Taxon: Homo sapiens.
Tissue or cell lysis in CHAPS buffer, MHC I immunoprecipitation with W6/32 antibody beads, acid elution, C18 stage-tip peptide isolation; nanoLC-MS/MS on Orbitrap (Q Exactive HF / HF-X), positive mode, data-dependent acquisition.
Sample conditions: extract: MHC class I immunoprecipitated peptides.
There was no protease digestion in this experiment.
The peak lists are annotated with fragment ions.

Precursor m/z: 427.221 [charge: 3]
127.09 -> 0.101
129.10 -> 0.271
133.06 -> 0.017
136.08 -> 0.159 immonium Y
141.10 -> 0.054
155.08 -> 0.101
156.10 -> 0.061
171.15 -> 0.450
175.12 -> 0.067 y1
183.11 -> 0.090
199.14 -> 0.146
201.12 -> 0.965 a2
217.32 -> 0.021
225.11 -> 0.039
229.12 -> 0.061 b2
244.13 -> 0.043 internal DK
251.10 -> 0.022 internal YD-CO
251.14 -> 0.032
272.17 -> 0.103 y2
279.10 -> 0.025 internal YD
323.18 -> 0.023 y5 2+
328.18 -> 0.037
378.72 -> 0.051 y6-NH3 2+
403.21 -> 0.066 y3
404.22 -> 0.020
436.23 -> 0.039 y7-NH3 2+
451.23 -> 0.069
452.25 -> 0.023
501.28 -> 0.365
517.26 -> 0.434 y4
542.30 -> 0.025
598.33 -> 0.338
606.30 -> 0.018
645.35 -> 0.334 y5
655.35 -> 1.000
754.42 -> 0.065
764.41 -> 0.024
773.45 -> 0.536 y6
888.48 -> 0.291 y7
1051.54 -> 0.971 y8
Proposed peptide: DIYDKKNMPR
Confidence in the match: very high, 99%
PTMs: none; Theoretical neutral mass: 1278.6391 Da; Source protein: Ras GTPase-activating-like protein IQGAP3 (IQGAP3, Q86VI3); Protein positions: 128-137; Species: Homo sapiens
Probably mixed in: VVGPPGATR [z=2] - b2 199.14, y4 404.22, y5 501.28, y6 598.33, y7 655.35, y8 754.42